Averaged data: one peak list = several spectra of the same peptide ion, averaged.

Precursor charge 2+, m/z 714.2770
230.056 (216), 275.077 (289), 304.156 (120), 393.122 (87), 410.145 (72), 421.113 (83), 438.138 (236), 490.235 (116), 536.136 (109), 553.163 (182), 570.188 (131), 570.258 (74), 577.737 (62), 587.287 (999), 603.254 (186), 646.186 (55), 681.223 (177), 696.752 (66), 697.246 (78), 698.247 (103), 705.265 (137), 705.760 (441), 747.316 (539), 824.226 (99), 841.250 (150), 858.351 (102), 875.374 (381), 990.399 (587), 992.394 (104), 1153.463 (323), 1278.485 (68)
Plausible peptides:
- C(cam)NYDQC(cam)PWER 0.99
Modifications: carbamidomethylation on C1 and carbamidomethylation on C6; Monoisotopic mass: 1426.5394 Da; Backbone bonds with an ion: 7 of 9; Stretches of unproven order: C1-N2, E9-R10
Fragment ions: 275.077 -> b2, 304.156 -> y2, 410.145 -> a3, 421.113 -> b3-NH3, 438.138 -> b3, 490.235 -> y3, 536.136 -> b4-NH3, 553.163 -> b4, 570.258 -> y4-NH3, 587.287 -> y4, 681.223 -> b5, 705.265 -> prec-H2O++, 705.760 -> prec-NH3++, 747.316 -> y5, 824.226 -> b6-NH3, 841.250 -> b6, 858.351 -> y6-NH3, 875.374 -> y6, 990.399 -> y7, 1153.463 -> y8

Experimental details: organism=Zea mays. Which fragmentation method? CID.